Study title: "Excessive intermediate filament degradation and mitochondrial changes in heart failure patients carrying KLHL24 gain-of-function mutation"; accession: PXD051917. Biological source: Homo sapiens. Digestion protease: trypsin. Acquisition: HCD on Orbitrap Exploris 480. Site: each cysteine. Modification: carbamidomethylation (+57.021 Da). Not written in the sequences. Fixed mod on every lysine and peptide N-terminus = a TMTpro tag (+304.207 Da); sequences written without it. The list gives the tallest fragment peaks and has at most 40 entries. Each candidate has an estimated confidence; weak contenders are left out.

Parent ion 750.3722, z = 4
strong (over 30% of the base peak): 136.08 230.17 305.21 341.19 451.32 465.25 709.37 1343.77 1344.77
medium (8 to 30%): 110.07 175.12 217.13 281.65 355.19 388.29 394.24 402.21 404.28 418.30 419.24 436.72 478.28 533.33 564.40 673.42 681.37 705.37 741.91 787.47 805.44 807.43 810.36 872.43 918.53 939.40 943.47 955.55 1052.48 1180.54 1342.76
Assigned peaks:
* 136.08 = Y immonium
* 175.12 = y1
* 305.21 = tag ion
* 402.21 = y3-17
* 419.24 = y3
* 465.25 = b1
* 681.37 = a3
* 709.37 = b3
* 810.36 = y7
* 872.43 = b4
* 939.40 = y8
* 943.47 = b5
* 1052.48 = y9
* 1180.54 = y11
Candidates: {"CPFYAAEQDKGALEGSSCPFR": "99%"}
Elemental formula: C119[13C]14H202N30[15N]4O40S2 | Theoretical neutral mass: 2997.4610 Da | Bonds covered: 10 of 20 | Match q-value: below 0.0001 | Protein: Heme oxygenase 2 (HMOX2, P30519) | Precursor neutral mass: 2997.460 Da